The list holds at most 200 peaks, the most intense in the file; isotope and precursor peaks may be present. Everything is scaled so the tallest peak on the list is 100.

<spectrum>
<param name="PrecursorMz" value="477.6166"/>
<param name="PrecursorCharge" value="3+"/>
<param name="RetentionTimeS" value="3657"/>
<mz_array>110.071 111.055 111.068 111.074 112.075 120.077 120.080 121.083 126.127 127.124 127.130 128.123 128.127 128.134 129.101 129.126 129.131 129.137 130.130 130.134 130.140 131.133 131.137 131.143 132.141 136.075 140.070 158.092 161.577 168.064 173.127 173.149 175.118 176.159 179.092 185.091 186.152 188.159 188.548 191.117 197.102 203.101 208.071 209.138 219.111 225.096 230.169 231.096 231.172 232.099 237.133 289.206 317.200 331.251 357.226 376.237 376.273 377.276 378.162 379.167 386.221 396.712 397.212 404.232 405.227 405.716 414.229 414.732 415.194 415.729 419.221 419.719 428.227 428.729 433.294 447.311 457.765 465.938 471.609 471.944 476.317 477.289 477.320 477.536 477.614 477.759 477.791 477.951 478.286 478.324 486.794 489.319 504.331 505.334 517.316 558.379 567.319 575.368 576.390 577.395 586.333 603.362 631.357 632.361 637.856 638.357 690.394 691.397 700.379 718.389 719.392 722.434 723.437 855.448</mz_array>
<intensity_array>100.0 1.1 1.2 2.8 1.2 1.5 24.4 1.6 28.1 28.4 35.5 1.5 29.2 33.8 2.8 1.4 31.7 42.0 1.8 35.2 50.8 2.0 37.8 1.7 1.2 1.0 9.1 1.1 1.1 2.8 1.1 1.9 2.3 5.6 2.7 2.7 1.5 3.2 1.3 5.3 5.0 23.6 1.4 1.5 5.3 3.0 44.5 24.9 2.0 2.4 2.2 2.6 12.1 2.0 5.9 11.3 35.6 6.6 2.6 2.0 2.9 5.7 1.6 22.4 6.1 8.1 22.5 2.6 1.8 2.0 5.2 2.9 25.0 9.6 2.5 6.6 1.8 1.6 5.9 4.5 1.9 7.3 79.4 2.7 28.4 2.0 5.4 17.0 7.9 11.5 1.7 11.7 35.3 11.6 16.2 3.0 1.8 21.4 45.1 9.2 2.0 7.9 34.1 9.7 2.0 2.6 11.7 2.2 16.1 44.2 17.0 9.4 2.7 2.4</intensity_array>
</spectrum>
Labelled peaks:
ion	m/z
y1 +K[TMT6plex]	376.273
y3 +VT	576.390
y4²⁺ +H	357.226
y6²⁺ +NS	457.765
b1 +[TMT6plex]-S	317.200
b2 +S	404.232
b3 +L	517.316
b4 +N	631.357
b5 +S	718.389
b6 +H	855.448
b6²⁺	428.227
y3-H2O	558.379
b2-H2O	386.221
b5-H2O	700.379
b6-H2O²⁺	419.221
a1	289.206
a2	376.237
a3	489.319
a4	603.362
a5	690.394
precursor-H2O³⁺	471.609
precursor³⁺	477.614
SH-CO internal	197.102
HV-CO internal	209.138
SH internal	225.096
HV internal	237.133
imm H	110.071
whole tag	230.169
reporter ion	126.127
reporter ion	127.124
reporter ion	127.130
reporter ion	128.123
reporter ion	128.127
reporter ion	128.134
reporter ion	129.126
reporter ion	129.131
reporter ion	129.137
reporter ion	130.130
reporter ion	130.134
reporter ion	130.140
reporter ion	131.133
reporter ion	131.137
reporter ion	131.143
imm H isotope	111.074
reporter ion isotope	132.141
whole tag isotope	231.172
y1 isotope	377.276
b6-H2O²⁺ isotope	419.719
b6²⁺ isotope	428.729
precursor-H2O³⁺ isotope	471.944
precursor³⁺ isotope	477.951
precursor³⁺ 2nd isotope	478.286
y3 isotope	577.395
b4 isotope	632.361
a5 isotope	691.397
b5 isotope	719.392
Top candidate: [TMT6plex]-SSLNSHVTK[TMT6plex]
Posterior probability: 99%
Lower-ranked matches: none close
PTMs: a TMT 6/10/11-plex tag on the N-terminus and a TMT 6/10/11-plex tag on K9; Calculated mass: 1429.8295 Da; Taxon: Rattus norvegicus; Precursor neutral mass: 1429.828 Da

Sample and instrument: The study's record names Mus musculus and Rattus norvegicus. Cleaved with trypsin. Data were collected on Q Exactive HF.